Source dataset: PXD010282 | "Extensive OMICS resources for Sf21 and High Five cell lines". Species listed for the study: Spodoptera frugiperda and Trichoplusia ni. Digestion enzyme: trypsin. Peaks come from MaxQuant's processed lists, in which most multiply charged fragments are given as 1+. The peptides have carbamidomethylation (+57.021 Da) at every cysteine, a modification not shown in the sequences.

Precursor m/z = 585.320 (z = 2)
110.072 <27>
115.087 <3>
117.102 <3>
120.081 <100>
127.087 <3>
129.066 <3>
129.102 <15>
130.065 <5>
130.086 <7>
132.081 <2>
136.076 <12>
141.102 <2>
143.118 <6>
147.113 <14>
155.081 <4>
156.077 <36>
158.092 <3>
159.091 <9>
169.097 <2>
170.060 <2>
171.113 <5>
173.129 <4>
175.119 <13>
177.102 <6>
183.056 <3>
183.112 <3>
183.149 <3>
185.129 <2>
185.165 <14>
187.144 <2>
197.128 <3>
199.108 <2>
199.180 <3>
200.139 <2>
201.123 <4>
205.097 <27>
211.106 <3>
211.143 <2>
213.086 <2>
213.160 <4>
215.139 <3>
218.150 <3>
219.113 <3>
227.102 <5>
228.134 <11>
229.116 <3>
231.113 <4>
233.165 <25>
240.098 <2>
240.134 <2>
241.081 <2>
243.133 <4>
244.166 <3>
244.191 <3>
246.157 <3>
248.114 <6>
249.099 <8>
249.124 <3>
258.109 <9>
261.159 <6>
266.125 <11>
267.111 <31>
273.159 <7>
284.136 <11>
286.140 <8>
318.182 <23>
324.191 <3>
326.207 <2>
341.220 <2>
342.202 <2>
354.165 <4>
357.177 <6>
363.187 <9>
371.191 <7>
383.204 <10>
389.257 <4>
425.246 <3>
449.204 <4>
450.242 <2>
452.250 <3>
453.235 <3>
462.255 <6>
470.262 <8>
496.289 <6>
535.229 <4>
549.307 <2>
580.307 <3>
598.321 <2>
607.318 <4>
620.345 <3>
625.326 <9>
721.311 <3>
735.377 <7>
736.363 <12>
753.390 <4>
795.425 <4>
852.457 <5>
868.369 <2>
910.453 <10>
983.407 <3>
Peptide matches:
  FGLVQELVQH | 99%
PTMs: none
Formula: C54H84N14O15
Theoretical neutral mass: 1168.6241 Da
Intensity explained: 58%
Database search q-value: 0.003
Neutral mass: 1168.625 Da
Residues the ladder does not order: F1-G2
Fragment matches:
* 110.072 = H immonium
* 120.081 = F immonium
* 143.118 = GL-CO internal
* 156.077 = y1
* 171.113 = GL internal
* 177.102 = a2
* 185.165 = LV-CO internal
* 200.139 = VQ-CO internal
* 205.097 = b2
* 213.160 = LV internal
* 215.139 = EL-CO internal
* 228.134 = VQ internal
* 240.098 = QE-H2O internal
* 243.133 = EL internal
* 258.109 = QE internal
* 266.125 = y2-H2O
* 267.111 = y2-NH3
* 284.136 = y2
* 318.182 = b3
* 324.191 = ELV-H2O internal
* 341.220 = LVQ internal
* 342.202 = ELV internal
* 357.177 = VQE internal
* 371.191 = QEL internal
* 383.204 = y3
* 470.262 = LVQE internal
* 496.289 = y4
* 607.318 = y5-H2O
* 625.326 = y5
* 735.377 = y6-H2O
* 736.363 = y6-NH3
* 753.390 = y6
* 852.457 = y7